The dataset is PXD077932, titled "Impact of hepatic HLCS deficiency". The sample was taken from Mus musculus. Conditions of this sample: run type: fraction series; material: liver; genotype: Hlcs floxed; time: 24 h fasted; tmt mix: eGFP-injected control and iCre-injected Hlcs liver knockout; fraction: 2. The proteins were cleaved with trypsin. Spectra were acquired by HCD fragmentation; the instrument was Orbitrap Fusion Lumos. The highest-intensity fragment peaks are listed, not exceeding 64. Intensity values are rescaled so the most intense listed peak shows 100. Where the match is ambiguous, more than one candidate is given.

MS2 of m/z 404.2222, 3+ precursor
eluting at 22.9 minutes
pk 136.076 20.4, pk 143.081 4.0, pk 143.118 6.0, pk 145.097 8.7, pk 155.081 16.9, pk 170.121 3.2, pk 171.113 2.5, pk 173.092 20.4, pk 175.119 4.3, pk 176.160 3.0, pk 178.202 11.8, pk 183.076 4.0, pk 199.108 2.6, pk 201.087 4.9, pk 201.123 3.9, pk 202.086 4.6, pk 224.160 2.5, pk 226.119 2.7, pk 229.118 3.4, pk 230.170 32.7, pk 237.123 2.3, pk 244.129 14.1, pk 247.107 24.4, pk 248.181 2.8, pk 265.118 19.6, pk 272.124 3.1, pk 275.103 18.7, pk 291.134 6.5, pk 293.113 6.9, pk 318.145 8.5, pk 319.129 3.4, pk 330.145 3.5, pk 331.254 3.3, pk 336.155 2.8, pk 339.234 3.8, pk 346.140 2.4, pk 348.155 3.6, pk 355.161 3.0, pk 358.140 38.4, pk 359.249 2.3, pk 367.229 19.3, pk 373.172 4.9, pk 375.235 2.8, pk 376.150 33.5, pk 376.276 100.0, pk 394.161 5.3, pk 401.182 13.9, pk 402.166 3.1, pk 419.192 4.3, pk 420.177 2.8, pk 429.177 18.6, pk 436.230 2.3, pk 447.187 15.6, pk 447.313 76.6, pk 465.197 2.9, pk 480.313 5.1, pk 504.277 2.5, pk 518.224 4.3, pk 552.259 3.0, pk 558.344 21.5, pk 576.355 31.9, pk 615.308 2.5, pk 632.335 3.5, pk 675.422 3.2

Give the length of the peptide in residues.
Peptide length = 9 residues.

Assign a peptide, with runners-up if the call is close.
EYTAAVEAK[+229.1629]
Reliability: almost certain, 99%

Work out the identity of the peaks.
immonium Y	136.076
int. AA	143.081
int. AV-CO	143.118
int. TA-CO	145.097
int. TA-H2O	155.081
int. AV	171.113
int. TA	173.092
int. EA-H2O	183.076
int. EA	201.087
int. VE-CO	201.123
y_2^2+	224.160
int. TAA-H2O	226.119
int. VE	229.118
intact tag	230.170
int. TAA	244.129
a_2	265.118
b_2-H2O	275.103
b_2	293.113
int. YTA-H2O	318.145
int. YTA	336.155
y_1-NH3	359.249
b_3-H2O	376.150
y_1	376.276
b_3	394.161
b_4-H2O	447.187
y_2	447.313
b_4	465.197
b_5-H2O	518.224
y_3-H2O	558.344
y_3	576.355
y_4	675.422

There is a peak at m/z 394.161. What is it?
m/z 394.161 = b_3; the first 3 residues (EYT), charge 1+.

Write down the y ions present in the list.
y1, y2, y3 and y4.

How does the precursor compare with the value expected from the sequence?
The m/z should be 404.2221 in theory, so the error is +0.3 ppm.

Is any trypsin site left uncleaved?
Missed sites: 0.